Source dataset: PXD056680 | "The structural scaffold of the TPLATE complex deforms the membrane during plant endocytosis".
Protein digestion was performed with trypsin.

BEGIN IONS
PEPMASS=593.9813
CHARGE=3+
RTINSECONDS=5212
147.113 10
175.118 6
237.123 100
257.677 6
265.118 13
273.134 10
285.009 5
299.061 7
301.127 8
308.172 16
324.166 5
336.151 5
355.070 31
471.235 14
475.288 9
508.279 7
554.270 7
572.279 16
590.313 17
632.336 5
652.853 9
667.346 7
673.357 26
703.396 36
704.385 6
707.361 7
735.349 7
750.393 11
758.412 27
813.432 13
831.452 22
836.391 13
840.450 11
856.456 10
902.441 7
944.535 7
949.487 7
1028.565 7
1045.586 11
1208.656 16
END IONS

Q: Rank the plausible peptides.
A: TYAVHYTLQLDNTIK 0.99

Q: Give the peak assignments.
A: 237.123 [a2] | 703.396 [y6] | 758.412 [y13²⁺] | 673.357 [y11²⁺] | 831.452 [y7] | 590.313 [y5] | 572.279 [b5] | 308.172 [int(AVH)] | 1208.656 [y10] | 471.235 [int(YAVH)] | 265.118 [b2] | 813.432 [y7-H2O] | 836.391 [b7] | 1045.586 [y9] | 147.113 [y1] | 273.134 [int(HY-CO)] | 475.288 [y4] | 301.127 [int(HY)] | 735.349 [b6] | 1028.565 [y9-NH3] | 554.270 [b5-H2O] | 944.535 [y8] | 949.487 [b8] | 336.151 [b3]

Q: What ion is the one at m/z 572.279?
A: The m/z 572.279 peak is b5, meaning the first 5 residues (TYAVH), charge 1+.

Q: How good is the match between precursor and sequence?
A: Against the calculated m/z of 593.9807, the error is +1.0 ppm.

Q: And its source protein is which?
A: Transducin/WD40 repeat-like superfamily protein (TWD40-1, F4J0P2), residues 187 to 201 (shared; other genes: 5).